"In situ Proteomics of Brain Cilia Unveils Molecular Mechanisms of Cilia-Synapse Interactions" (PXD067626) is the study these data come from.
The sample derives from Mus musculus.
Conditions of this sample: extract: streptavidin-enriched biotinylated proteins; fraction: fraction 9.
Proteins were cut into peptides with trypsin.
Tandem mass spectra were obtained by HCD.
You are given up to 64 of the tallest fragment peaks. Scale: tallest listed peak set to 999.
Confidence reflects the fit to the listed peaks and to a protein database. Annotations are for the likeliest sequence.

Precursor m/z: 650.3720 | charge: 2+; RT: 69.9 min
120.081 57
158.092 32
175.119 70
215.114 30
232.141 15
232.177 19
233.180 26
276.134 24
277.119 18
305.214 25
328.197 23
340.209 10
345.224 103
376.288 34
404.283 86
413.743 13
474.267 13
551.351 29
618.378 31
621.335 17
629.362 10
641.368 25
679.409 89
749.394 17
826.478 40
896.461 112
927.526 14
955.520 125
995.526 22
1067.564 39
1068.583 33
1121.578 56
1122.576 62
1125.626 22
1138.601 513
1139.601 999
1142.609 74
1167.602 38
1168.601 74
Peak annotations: 175.119 y1+ | 232.141 y2+ | 345.224 y3+ | 474.267 y4+ | 621.335 y5+ | 749.394 y6+ | 896.461 y7+ | 404.283 b1+ | 551.351 b2+ | 679.409 b3+ | 826.478 b4+ | 955.520 b5+ | 1125.626 b7+ | 158.092 y1-NH3+ | 215.114 y2-NH3+ | 328.197 y3-NH3+ | 376.288 a1+ | 927.526 a5+ | 641.368 parent-H2O++ | 120.081 immonium F | 305.214 whole tag
Likeliest peptide: [TMTpro]-VFQFELGR
Estimated probability: 99%
Other possibilities: nothing close
PTMs: a TMTpro tag on the N-terminus
Calculated monoisotopic mass: 1298.7308 Da
Precursor error: -1.0 ppm
Share of listed intensity explained: 32%
Cleavages seen: 7 of 7
Protein: Ryanodine receptor 2 (Ryr2, E9Q401)
Taxon: Mus musculus
Specificity: one end was not made by the enzyme